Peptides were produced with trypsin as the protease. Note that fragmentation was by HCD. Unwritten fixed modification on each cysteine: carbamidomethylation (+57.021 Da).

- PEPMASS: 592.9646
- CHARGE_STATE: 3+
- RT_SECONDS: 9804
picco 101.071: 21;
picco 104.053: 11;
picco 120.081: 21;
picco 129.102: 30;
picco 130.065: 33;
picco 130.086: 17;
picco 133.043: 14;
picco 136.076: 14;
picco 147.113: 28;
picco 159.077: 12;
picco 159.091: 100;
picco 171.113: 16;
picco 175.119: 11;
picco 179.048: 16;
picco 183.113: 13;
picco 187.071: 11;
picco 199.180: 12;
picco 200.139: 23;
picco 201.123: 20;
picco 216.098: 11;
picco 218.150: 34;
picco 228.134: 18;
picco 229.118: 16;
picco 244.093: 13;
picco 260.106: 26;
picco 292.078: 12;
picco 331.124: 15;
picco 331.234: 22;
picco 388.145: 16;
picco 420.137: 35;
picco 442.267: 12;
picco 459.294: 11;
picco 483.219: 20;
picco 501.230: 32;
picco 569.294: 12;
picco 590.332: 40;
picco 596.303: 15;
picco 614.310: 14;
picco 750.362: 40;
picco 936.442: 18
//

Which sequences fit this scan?
LGSQDLLNWCMQIAK (prob. 99%)

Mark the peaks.
* 101.071 = imm(Q)
* 104.053 = imm(M)
* 129.102 = y1-18
* 130.086 = y1-17
* 133.043 = imm(C(cam))
* 147.113 = y1
* 159.091 = imm(W)
* 171.113 = b2
* 200.139 = y2-18
* 201.123 = y2-17
* 216.098 = internal-SQ
* 218.150 = y2
* 228.134 = internal-LN
* 229.118 = internal-DL
* 244.093 = internal-QD
* 260.106 = internal-MQ
* 292.078 = internal-CM
* 331.124 = internal-SQD
* 331.234 = y3
* 388.145 = internal-GSQD
* 420.137 = internal-CMQ
* 442.267 = y4-17
* 459.294 = y4
* 483.219 = b5-18
* 501.230 = b5
* 590.332 = y5
* 596.303 = b6-18
* 614.310 = b6
* 750.362 = y6
* 936.442 = y7

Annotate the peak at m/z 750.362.
m/z 750.362, ion y6, the last 6 residues (CMQIAK), charge 1+.